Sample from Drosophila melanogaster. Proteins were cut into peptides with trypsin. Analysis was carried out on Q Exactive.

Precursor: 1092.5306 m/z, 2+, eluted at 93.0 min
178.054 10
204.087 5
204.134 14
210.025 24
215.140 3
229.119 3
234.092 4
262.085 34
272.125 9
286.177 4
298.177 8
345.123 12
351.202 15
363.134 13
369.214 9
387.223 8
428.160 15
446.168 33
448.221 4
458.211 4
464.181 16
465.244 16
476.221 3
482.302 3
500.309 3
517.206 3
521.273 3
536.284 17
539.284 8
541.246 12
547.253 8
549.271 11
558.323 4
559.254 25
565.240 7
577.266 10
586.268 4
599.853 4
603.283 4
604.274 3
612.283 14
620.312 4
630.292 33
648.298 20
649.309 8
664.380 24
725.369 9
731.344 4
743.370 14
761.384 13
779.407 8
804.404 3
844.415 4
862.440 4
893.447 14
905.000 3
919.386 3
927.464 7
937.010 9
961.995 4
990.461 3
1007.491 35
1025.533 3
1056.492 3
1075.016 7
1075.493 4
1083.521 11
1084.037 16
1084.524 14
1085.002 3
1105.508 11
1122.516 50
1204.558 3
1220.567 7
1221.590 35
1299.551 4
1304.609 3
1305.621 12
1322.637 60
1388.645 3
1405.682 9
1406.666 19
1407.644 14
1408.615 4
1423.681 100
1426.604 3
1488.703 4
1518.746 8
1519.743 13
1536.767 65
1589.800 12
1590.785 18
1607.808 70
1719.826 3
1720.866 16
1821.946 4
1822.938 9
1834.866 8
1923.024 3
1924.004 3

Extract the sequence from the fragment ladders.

The precursor ion (m/z 1092.5306, charge 2+) has a neutral mass of 2183.047 Da.

The y-ion series, read from the C-terminus, with a start of 19.018 (water plus a proton):
y2 204.134: +185.116 = a gap consistent with G + K
y3 351.202: +147.068 = F
y4 465.244: +114.042 = N
y5 536.284: +71.040 = A
y6 664.380: +128.096 = K
y7 779.407: +115.027 = D
y8 893.447: +114.040 = N
y9 1007.491: +114.044 = N
y10 1122.516: +115.025 = D
y11 1221.590: +99.074 = V
y12 1322.637: +101.047 = T
y13 1423.681: +101.044 = T
y14 1536.767: +113.086 = L/I
y15 1607.808: +71.041 = A
y17 1821.946: +214.138 = a gap consistent with L/I + T
From the last y ion up to MH+: 362.11 = a gap that this step does not resolve

Here is the b series, read from the N-terminus and starting from a proton (1.007):
b2 262.085: +261.078 = a gap consistent with C(+57.02) + T, or M(+15.99) + N
b3 363.134: +101.049 = T
b4 464.181: +101.047 = T
b5 577.266: +113.085 = L/I
b6 648.298: +71.032 = A
b7 761.384: +113.086 = L/I
b8 862.440: +101.056 = T
b 1405.682: +543.242 = a gap that this step does not resolve
b 1719.826: +314.144 = a gap consistent with Q + W

These singly charged ions give only part of the sequence: (261.078 Da)TTLALTTVDNNDKANF(185.116 Da). L = Leu or Ile.

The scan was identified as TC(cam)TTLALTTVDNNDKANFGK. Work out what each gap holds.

261.078: TC(cam), 261.078 by calculation
185.116: GK, 185.116 by calculation
Its calculated mass is 2183.053 Da, and the precursor gives 2183.047.

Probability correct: 0.99
Peak labels: y2 (204.134), y3 (351.202), y4 (465.244), y5 (536.284), y6 (664.380), y7 (779.407), y8 (893.447), y9 (1007.491), y10 (1122.516), y11 (1221.590), y12 (1322.637), y13 (1423.681), y14 (1536.767), y15 (1607.808), y15++ (804.404), y16 (1720.866), y17 (1821.946), y18++ (961.995), b2 (262.085), b3 (363.134), b4 (464.181), b5 (577.266), b6 (648.298), b7 (761.384), b8 (862.440), b13 (1405.682), b16 (1719.826), y4-NH3 (448.221), y9-NH3 (990.461), y11-NH3 (1204.558), y12-H2O (1304.609), y12-NH3 (1305.621), y13-NH3 (1406.666), y14-H2O (1518.746), y14-NH3 (1519.743), y15-H2O (1589.800), y15-NH3 (1590.785), b3-H2O (345.123), b4-H2O (446.168), b5-H2O (559.254), b6-H2O (630.292), b7-H2O (743.370), b8-H2O (844.415), b13-NH3 (1388.645), a2 (234.092), a5 (549.271), a6 (620.312), precursor-H2O++ (1083.521), internal TL (215.140), internal TLA (286.177), internal TTLA (387.223), internal C(cam)TTL (476.221), y17 13C (1822.938)